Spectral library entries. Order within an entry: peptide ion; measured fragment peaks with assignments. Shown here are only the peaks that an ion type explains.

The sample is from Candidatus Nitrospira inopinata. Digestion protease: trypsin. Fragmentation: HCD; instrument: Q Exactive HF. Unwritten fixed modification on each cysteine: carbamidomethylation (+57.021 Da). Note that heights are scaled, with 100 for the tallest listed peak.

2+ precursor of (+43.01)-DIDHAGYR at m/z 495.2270
86.097 [100] [immonium L/I]
88.040 [7] [immonium D]
110.072 [71] [immonium H]
112.088 [6] [immonium R-NH3]
131.046 [8] [a1+]
136.076 [10] [immonium Y]
158.093 [7] [y1-NH3+]
159.040 [11] [b1+]
175.119 [30] [y1+]
181.109 [3] [HA-CO internal]
201.124 [38] [ID-CO internal]
209.104 [8] [HA internal]
225.099 [7] [DH-CO internal]
229.119 [10] [ID internal]
244.130 [2] [a2+]
253.094 [13] [DH internal]
272.125 [5] [b2+]
302.154 [64] [y5++]
321.156 [3] [y2-NH3+]
324.131 [6] [DHA internal]
338.183 [5] [y2+]
350.662 [11] [y6-H2O++]
359.668 [36] [y6++]
366.178 [4] [IDH internal]
395.205 [41] [y3+]
407.205 [11] [y7-H2O++]
416.210 [17] [y7++]
449.220 [3] [y4-NH3+]
466.242 [69] [y4+]
486.220 [3] [precursor-H2O++]
486.713 [16] [precursor-NH3++]
524.210 [6] [b4+]
586.273 [3] [y5-NH3+]
603.301 [55] [y5+]
700.317 [3] [y6-H2O+]
701.303 [2] [y6-NH3+]
718.328 [48] [y6+]
831.411 [3] [y7+]
Probability: 85%

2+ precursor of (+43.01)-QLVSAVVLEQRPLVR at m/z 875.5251
144.077 [8] [a1+]
157.109 [5] [y1-H2O+]
158.093 [5] [y1-NH3+]
172.072 [66] [b1+]
175.120 [92] [y1+]
187.108 [5] [VS internal]
240.135 [11] [VSA-H2O internal]
258.146 [5] [VSA internal]
268.129 [4] [b2-NH3+]
285.156 [79] [b2+]
356.230 [5] [a3+]
357.214 [8] [VSAV internal]
367.199 [4] [b3-NH3+]
384.225 [32] [b3+]
453.246 [13] [b4-H2O+]
467.299 [4] [y4-NH3+]
471.258 [12] [b4+]
484.326 [39] [y4+]
524.284 [31] [b5-H2O+]
542.296 [10] [b5+]
555.345 [4] [y9++]
604.879 [4] [y10++]
623.399 [4] [y5-NH3+]
641.364 [16] [b6+]
683.917 [7] [y12++]
733.448 [9] [y13++]
740.433 [7] [b7+]
751.458 [9] [y6-NH3+]
768.486 [25] [y6+]
789.989 [10] [y14++]
866.519 [13] [precursor-H2O++]
867.010 [100] [precursor-NH3++]
880.501 [12] [y7-NH3+]
897.528 [5] [y7+]
993.588 [20] [y8-NH3+]
1010.614 [7] [y8+]
1092.657 [22] [y9-NH3+]
1109.685 [10] [y9+]
1191.726 [12] [y10-NH3+]
1208.751 [6] [y10+]
1262.765 [7] [y11-NH3+]
1266.723 [11] [b11+]
1279.792 [4] [y11+]
1349.795 [26] [y12-NH3+]
1366.822 [16] [y12+]
1448.876 [9] [y13-NH3+]
1547.930 [9] [a14+]
1575.929 [15] [b14+]
Probability: 90%